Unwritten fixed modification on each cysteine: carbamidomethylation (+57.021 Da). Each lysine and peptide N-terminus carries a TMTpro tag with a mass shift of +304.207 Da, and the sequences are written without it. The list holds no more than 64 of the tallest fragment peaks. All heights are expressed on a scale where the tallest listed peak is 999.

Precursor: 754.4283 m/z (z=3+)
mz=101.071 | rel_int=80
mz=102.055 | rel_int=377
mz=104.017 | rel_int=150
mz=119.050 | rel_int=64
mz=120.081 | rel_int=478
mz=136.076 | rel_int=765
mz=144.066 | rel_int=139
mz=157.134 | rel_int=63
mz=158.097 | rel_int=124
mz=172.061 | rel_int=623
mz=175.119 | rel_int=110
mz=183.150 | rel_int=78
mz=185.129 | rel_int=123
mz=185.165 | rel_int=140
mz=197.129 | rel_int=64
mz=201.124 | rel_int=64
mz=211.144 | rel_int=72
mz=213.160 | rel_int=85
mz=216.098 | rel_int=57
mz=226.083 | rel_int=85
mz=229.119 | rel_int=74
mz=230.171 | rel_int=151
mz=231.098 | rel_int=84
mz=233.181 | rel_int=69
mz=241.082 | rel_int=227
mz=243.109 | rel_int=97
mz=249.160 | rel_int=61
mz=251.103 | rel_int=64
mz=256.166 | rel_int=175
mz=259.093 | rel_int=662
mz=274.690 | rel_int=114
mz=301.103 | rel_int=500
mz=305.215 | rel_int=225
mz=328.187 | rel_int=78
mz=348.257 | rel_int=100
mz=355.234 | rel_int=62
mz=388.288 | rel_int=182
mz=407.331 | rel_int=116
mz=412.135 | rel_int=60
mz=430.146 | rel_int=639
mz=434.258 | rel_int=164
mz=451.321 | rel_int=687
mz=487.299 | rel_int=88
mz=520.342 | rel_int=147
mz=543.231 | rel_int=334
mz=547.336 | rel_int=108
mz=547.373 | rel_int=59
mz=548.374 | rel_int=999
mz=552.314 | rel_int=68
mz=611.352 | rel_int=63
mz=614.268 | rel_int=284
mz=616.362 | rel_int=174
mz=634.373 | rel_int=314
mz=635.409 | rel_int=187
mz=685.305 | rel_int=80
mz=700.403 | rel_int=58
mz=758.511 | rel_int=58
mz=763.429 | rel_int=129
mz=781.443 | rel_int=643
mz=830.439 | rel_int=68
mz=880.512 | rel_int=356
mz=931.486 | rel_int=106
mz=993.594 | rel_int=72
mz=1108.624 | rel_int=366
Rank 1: ELSFVLDYINQSPK [99%]
PTMs: only the fixed ones
Formula: C92[13C]14H167N19[15N]4O30
Theoretical neutral mass: 2260.2600 Da
Precursor mass error: +1.3 ppm
Matched intensity: 51%
Cleavages seen: 9 of 13
Species: Homo sapiens
Residues whose order the peaks leave open: L2-S3, Y8-Q11
Fragment ions:
mz=101.071 | rel_int=80 | annotation=immonium Q
mz=102.055 | rel_int=377 | annotation=immonium E
mz=104.017 | rel_int=150 | annotation=?
mz=119.050 | rel_int=64 | annotation=?
mz=120.081 | rel_int=478 | annotation=immonium F
mz=136.076 | rel_int=765 | annotation=immonium Y
mz=144.066 | rel_int=139 | annotation=?
mz=157.134 | rel_int=63 | annotation=?
mz=158.097 | rel_int=124 | annotation=?
mz=172.061 | rel_int=623 | annotation=?
mz=175.119 | rel_int=110 | annotation=?
mz=183.150 | rel_int=78 | annotation=?
mz=185.129 | rel_int=123 | annotation=?
mz=185.165 | rel_int=140 | annotation=int(VL-CO)
mz=197.129 | rel_int=64 | annotation=?
mz=201.124 | rel_int=64 | annotation=int(LS)
mz=211.144 | rel_int=72 | annotation=?
mz=213.160 | rel_int=85 | annotation=int(VL)
mz=216.098 | rel_int=57 | annotation=int(QS)
mz=226.083 | rel_int=85 | annotation=?
mz=229.119 | rel_int=74 | annotation=int(LD)
mz=230.171 | rel_int=151 | annotation=?
mz=231.098 | rel_int=84 | annotation=?
mz=233.181 | rel_int=69 | annotation=?
mz=241.082 | rel_int=227 | annotation=?
mz=243.109 | rel_int=97 | annotation=int(NQ)
mz=249.160 | rel_int=61 | annotation=?
mz=251.103 | rel_int=64 | annotation=?
mz=256.166 | rel_int=175 | annotation=?
mz=259.093 | rel_int=662 | annotation=?
mz=274.690 | rel_int=114 | annotation=y2++
mz=301.103 | rel_int=500 | annotation=?
mz=305.215 | rel_int=225 | annotation=whole tag
mz=328.187 | rel_int=78 | annotation=int(VLD)
mz=348.257 | rel_int=100 | annotation=?
mz=355.234 | rel_int=62 | annotation=?
mz=388.288 | rel_int=182 | annotation=?
mz=407.331 | rel_int=116 | annotation=?
mz=412.135 | rel_int=60 | annotation=?
mz=430.146 | rel_int=639 | annotation=?
mz=434.258 | rel_int=164 | annotation=b1
mz=451.321 | rel_int=687 | annotation=y1
mz=487.299 | rel_int=88 | annotation=?
mz=520.342 | rel_int=147 | annotation=?
mz=543.231 | rel_int=334 | annotation=?
mz=547.336 | rel_int=108 | annotation=?
mz=547.373 | rel_int=59 | annotation=?
mz=548.374 | rel_int=999 | annotation=y2
mz=552.314 | rel_int=68 | annotation=?
mz=611.352 | rel_int=63 | annotation=?
mz=614.268 | rel_int=284 | annotation=?
mz=616.362 | rel_int=174 | annotation=b3-H2O
mz=634.373 | rel_int=314 | annotation=b3
mz=635.409 | rel_int=187 | annotation=y3
mz=685.305 | rel_int=80 | annotation=?
mz=700.403 | rel_int=58 | annotation=?
mz=758.511 | rel_int=58 | annotation=?
mz=763.429 | rel_int=129 | annotation=b4-H2O
mz=781.443 | rel_int=643 | annotation=b4
mz=830.439 | rel_int=68 | annotation=?
mz=880.512 | rel_int=356 | annotation=b5
mz=931.486 | rel_int=106 | annotation=?
mz=993.594 | rel_int=72 | annotation=b6
mz=1108.624 | rel_int=366 | annotation=b7

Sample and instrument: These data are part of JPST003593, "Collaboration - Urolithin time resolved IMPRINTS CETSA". The origin of the sample is Homo sapiens. Experimental condition: strain: HEK293; material: cells; fraction: 18. Cleavage enzyme: trypsin. Acquired on Q Exactive with HCD.